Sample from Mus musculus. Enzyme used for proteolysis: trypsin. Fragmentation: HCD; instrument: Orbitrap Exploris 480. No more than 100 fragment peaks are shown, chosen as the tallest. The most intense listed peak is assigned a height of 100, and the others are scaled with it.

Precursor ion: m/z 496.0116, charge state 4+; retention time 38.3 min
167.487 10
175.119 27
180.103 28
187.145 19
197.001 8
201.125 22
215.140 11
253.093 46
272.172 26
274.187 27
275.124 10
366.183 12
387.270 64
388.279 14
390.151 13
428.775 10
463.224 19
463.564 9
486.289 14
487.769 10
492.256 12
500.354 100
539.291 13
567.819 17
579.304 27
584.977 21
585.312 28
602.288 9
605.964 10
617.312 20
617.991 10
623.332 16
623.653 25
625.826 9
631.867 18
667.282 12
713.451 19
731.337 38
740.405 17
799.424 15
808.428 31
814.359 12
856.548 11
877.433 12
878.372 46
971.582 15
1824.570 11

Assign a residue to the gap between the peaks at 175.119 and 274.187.
The difference is 99.068, which corresponds to valine (V), residue mass 99.068.

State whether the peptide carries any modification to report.
No modifications to list.

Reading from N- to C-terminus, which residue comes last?
That is arginine (R).

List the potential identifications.
1) IDHHTDKYDNNKLIVR (confidence 99%)

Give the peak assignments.
175.119 → y1
201.125 → a2
253.093 → int. DH
274.187 → y2
275.124 → int. HH
366.183 → b3
387.270 → y3
390.151 → int. DHH
428.775 → y7(2+)
486.289 → y8(2+)
500.354 → y4
539.291 → y13(3+)
567.819 → y9(2+)
584.977 → y14(3+)
585.312 → y14(3+) isotope
631.867 → y10(2+)
799.424 → y13-H2O(2+)
808.428 → y13(2+)
856.548 → y7
971.582 → y8